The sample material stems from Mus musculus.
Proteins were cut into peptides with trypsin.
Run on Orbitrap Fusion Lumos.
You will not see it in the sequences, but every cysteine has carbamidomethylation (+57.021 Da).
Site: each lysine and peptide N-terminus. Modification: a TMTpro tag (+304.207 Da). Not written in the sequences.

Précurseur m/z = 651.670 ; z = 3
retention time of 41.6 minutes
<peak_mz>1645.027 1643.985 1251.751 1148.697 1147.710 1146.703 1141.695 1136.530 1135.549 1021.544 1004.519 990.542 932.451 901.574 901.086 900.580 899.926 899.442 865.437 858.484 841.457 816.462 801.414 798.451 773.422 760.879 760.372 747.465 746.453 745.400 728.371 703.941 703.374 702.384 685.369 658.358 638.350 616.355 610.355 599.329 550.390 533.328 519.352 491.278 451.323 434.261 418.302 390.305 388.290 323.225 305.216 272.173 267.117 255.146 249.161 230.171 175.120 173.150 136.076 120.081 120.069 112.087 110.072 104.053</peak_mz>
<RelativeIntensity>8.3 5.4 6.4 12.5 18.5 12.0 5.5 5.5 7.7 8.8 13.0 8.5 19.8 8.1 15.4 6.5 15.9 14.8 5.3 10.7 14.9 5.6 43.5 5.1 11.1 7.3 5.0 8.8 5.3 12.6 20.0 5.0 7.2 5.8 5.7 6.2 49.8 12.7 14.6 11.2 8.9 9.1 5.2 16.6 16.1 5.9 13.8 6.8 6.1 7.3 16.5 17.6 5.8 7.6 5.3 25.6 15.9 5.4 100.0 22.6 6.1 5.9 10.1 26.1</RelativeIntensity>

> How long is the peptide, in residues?
It contains 13 residues.

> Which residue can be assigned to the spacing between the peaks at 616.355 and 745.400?
The match is glutamate (E): gap 129.045, residue mass 129.043.

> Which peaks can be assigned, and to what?
y1 at 175.12, y2 at 272.17, y5 at 616.36, y6 at 745.40, y7 at 858.48, y8 at 1021.54, y12^2 at 760.37, b1 at 434.26, b2 at 491.28, b3 at 638.35, b4 at 801.41, b5 at 932.45, y2-NH3 at 255.15, y5-NH3 at 599.33, y6-NH3 at 728.37, y7-NH3 at 841.46, y8-NH3 at 1004.52, y9-NH3 at 1135.55, a3 at 610.36, a4 at 773.42, M immonium at 104.05, R-NH3 immonium at 112.09, F immonium at 120.08, Y immonium at 136.08, cleaved tag at 305.22, y12^2 13C at 760.88

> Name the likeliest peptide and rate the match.
EGFYMYIETSRPR, probability 0.99

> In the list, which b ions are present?
b1, b2, b3, b4 and b5.

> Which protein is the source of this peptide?
MAM domain-containing glycosylphosphatidylinositol anchor protein 2 (Mdga2, P60755), residues 788 to 800.

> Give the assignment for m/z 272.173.
The signal at m/z 272.173 is annotated y2: the last 2 residues (PR), charge 1+.